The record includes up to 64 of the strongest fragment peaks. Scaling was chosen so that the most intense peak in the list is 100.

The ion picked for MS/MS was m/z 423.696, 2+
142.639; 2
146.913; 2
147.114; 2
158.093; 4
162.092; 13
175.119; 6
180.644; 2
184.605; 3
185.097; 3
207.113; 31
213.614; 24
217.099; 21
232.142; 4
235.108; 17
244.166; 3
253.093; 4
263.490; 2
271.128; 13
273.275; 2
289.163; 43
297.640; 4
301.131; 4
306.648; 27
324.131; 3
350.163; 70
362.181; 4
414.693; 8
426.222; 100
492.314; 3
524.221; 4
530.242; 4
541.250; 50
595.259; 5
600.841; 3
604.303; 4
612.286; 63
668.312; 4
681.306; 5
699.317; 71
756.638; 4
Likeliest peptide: FSADHGGR
Conf.: very strong
Modified residues: none
Calculated mass: 845.3780 Da
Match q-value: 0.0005
Protein match: Probable alpha,alpha-trehalose-phosphate synthase [UDP-forming] 7 (TPS7, Q9LMI0)
Organism: Arabidopsis thaliana
Measured neutral mass: 845.377 Da
Termini: one end was not made by the enzyme
Marked peaks:
- y4, 426.222
- y7, 699.317
- y7^2, 350.163
- y6, 612.286
- y5, 541.250
- y3, 289.163
- a2, 207.113
- y6^2, 306.648
- y4^2, 213.614
- b2-H2O, 217.099
- b2, 235.108
- y5^2, 271.128
- prec-H2O^2, 414.693
- y1, 175.119
- y7-H2O, 681.306
- y6-NH3, 595.259
- y5-NH3, 524.221
- y2, 232.142
- internal-DH, 253.093
- y6-H2O^2, 297.640
- y1-NH3, 158.093
- internal-ADH, 324.131

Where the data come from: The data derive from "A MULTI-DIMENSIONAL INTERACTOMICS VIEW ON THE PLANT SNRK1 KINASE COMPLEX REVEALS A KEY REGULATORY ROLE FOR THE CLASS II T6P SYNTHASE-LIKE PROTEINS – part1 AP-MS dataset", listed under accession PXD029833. Source organism: Arabidopsis thaliana. Digestion: trypsin.